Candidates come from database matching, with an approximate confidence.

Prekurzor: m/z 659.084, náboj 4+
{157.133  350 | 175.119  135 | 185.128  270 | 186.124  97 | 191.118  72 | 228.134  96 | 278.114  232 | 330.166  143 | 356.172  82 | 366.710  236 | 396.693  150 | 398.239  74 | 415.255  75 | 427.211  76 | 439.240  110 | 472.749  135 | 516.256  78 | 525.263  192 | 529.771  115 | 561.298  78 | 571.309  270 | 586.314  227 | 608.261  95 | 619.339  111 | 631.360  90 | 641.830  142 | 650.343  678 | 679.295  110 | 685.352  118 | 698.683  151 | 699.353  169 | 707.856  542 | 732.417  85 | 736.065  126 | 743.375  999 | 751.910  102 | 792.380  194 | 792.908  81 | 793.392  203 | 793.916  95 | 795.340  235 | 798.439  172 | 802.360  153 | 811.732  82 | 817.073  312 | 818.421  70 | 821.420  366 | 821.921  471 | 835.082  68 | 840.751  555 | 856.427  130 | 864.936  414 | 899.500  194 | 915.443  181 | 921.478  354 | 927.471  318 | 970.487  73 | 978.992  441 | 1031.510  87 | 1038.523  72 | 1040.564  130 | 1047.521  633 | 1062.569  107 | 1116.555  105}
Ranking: {"IAAFHHDLSGVADQLNPDRSSNLR": "99%"}
Backbone bonds with an ion: 18 of 23; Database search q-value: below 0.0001; Source protein: Secretion system C-terminal sorting domain-containing protein (Fjoh_2150, A5FHZ4); Position in protein: 133-156; Protein's organism: Flavobacterium johnsoniae; Neutral mass: 2632.307 Da
Ion assignments: a2 (157.133) | y1 (175.119) | b2 (185.128) | int. LN (228.134) | int. AFH (356.172) | y6++ (366.710) | b7++ (396.693) | int. AAFH (427.211) | y8++ (472.749) | b10-H2O++ (516.256) | b10++ (525.263) | y9++ (529.771) | y10++ (586.314) | y11-NH3++ (641.830) | y11++ (650.343) | y19+++ (698.683) | y12++ (707.856) | y6 (732.417) | y13++ (743.375) | b7 (792.380) | y14++ (792.908) | y21+++ (793.392) | y22+++ (817.073) | y15++ (821.420) | y15++ isotope (821.921) | y23+++ (840.751) | y16-NH3++ (856.427) | y16++ (864.936) | y17++ (921.478) | y8-NH3 (927.471) | y18-NH3++ (970.487) | y18++ (978.992) | b10-H2O (1031.510) | y19-H2O++ (1038.523) | y19++ (1047.521) | b21++ (1116.555)
Likely co-fragmented peptide: KQETEADLYSYNFLKK (3+), giving b7 (802.360) | y7 (899.500) | b8 (915.443) | y8 (1062.569)

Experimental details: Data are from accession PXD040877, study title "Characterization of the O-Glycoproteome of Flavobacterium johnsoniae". The sample comes from Flavobacterium johnsoniae UW101. The protein sample was treated with trypsin for digestion. Spectrometer: Orbitrap Fusion Lumos.